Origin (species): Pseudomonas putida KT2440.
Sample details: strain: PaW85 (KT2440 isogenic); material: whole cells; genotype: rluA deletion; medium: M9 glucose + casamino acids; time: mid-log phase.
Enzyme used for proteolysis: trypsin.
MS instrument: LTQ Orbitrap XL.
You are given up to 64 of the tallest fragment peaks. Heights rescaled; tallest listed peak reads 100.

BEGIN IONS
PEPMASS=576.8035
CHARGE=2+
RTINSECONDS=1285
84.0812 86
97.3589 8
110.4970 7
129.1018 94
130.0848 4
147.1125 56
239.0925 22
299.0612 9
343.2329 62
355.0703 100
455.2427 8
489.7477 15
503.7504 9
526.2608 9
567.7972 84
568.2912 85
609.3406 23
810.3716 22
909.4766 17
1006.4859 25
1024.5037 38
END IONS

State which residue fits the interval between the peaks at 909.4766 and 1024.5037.
The gap comes to 115.0271. The residue that fits is aspartate (D), residue mass 115.0269.

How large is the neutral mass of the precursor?
Computed: 1151.592 Da. Method: (m/z − 1.00728) × 2.

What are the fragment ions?
84.0812 -> K-NH3 immonium, 129.1018 -> y1-H2O, 130.0848 -> y1-NH3, 147.1125 -> y1, 343.2329 -> y3, 455.2427 -> y8^2, 503.7504 -> b9^2, 526.2608 -> b5-H2O, 567.7972 -> p-H2O^2, 568.2912 -> p-NH3^2, 609.3406 -> y5, 810.3716 -> b7, 909.4766 -> y8, 1006.4859 -> b9, 1024.5037 -> y9

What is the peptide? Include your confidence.
* KDGKDHEPVK (prob. 99%)

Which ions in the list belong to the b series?
b7 and b9.

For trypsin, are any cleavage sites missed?
The enzyme failed to cut after K1 and K4, giving a count of 2.

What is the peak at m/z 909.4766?
You are looking at y8 at m/z 909.4766, which corresponds to the last 8 residues (GKDHEPVK), charge 1+.